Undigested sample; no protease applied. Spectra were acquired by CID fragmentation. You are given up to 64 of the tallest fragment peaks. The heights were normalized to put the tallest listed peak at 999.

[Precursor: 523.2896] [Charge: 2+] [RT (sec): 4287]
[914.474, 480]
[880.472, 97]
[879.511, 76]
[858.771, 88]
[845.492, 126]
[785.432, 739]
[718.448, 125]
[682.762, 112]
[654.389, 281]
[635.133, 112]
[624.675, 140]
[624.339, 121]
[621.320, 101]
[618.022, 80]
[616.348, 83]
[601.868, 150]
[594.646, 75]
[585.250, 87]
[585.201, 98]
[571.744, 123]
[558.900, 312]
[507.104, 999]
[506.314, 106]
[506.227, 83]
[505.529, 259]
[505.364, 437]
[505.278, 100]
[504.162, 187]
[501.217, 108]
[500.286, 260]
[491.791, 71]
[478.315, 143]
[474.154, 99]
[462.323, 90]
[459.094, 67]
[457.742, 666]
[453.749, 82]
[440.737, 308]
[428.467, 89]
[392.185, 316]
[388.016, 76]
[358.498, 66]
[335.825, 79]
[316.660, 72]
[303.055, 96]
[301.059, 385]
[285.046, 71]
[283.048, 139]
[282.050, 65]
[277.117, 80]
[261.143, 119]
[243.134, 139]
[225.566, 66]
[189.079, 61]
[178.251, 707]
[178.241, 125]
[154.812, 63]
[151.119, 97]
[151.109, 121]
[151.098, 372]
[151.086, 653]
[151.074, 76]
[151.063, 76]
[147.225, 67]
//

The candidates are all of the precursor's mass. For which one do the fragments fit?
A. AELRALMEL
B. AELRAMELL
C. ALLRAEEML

AELRALMEL, candidate A.

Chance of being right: 99%
Interpreted peaks:
y2-H2O: 243.134
y2: 261.143
y3: 392.185
b8++: 457.742
b6: 654.389
b7: 785.432
y7: 845.492
b8: 914.474